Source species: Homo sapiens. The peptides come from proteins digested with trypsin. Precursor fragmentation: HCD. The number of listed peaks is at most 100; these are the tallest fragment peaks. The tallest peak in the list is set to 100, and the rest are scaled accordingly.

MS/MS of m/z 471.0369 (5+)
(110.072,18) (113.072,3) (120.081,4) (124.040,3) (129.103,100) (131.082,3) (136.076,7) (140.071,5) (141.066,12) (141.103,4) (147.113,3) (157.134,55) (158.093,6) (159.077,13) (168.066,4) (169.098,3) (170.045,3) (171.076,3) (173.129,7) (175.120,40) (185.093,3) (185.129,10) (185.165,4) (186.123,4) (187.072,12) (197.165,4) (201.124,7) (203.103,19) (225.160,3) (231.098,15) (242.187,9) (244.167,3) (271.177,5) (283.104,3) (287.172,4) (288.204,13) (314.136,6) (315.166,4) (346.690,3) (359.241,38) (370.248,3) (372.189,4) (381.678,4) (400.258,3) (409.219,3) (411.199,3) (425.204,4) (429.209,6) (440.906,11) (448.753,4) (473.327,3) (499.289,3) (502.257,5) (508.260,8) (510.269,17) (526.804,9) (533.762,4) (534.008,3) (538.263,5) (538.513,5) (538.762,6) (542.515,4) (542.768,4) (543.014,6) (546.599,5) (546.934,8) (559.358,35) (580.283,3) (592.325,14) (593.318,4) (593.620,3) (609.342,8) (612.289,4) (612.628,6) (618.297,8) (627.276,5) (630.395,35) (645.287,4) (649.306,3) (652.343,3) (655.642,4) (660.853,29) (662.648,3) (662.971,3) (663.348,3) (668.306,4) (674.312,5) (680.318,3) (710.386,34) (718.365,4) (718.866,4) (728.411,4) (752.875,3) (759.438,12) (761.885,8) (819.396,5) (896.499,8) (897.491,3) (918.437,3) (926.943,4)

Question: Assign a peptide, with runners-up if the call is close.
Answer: ALKGEGGTDSDHMRHEASLAIR (confidence 0.99)

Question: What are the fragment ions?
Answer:
110.072 → H immonium
131.082 → int. GT-CO
141.066 → int. GT-H2O
157.134 → a2
158.093 → y1-NH3
159.077 → int. GT
173.129 → int. SL-CO
175.120 → y1
185.129 → b2
186.123 → int. KG
187.072 → int. GE
201.124 → int. SL
242.187 → int. LK
271.177 → y2-NH3
288.204 → y2
315.166 → int. KGE
359.241 → y3
370.248 → b4
372.189 → int. KGEG
440.906 → y11+++
448.753 → y8++
499.289 → b5
508.260 → y13+++
526.804 → y9++
546.599 → y14+++
546.934 → y14+++ iso1
559.358 → y5
580.283 → y15+++
592.325 → y10++
618.297 → y17+++
630.395 → y6
652.343 → y11-NH3++
660.853 → y11++
680.318 → y19+++
718.365 → y12++
718.866 → y12++ iso1
752.875 → y13-H2O++
759.438 → y7
761.885 → y13++
819.396 → y14++
896.499 → y8
918.437 → y17-NH3++
926.943 → y17++